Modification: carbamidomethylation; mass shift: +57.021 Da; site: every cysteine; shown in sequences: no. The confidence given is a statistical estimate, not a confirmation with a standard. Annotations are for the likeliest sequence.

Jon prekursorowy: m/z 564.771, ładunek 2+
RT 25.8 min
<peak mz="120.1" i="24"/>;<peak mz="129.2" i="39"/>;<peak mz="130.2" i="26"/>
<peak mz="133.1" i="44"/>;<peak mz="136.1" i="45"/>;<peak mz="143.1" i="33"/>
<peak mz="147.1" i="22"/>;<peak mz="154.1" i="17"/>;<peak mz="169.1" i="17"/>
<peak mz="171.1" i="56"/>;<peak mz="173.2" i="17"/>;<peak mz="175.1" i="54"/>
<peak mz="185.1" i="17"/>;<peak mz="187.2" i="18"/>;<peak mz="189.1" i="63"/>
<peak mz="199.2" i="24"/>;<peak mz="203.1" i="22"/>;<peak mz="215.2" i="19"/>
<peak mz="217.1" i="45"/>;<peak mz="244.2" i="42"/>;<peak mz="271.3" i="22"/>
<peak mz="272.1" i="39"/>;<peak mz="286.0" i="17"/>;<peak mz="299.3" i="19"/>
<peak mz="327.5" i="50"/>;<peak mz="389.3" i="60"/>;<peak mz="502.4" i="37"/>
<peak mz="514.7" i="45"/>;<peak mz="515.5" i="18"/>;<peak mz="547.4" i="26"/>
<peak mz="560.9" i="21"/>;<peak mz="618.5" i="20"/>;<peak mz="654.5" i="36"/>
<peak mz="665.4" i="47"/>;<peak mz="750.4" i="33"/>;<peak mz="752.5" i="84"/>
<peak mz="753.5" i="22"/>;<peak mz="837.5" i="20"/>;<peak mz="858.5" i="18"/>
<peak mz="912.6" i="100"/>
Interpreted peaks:
m/z 175.1: y1 +R
m/z 389.3: y3 +TL
m/z 502.4: y4 +I
m/z 665.4: y5 +Y
m/z 752.5: y6 +S
m/z 912.6: y7 +C
m/z 217.1: b2 +SE
m/z 271.3: y2-NH3
m/z 199.2: b2-H2O
m/z 189.1: a2
m/z 136.1: imm. Y
m/z 753.5: y6 isotope
Rank 1: SECSYITLR (almost certain, 99%)
Modified residues: only the fixed ones
Calculated mass: 1127.5281 Da
Bond coverage: 6 of 8
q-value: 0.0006
Residues the ladder does not order: S1-E2, T7-L8

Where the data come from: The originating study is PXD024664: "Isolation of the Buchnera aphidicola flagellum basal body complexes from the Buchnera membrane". Sampled organism(s): Buchnera aphidicola str. APS (Acyrthosiphon pisum). The protease used was trypsin. The experiment used Orbitrap Fusion as its mass spectrometer. Fragments were measured at unit resolution, so match them within 0.5 m/z.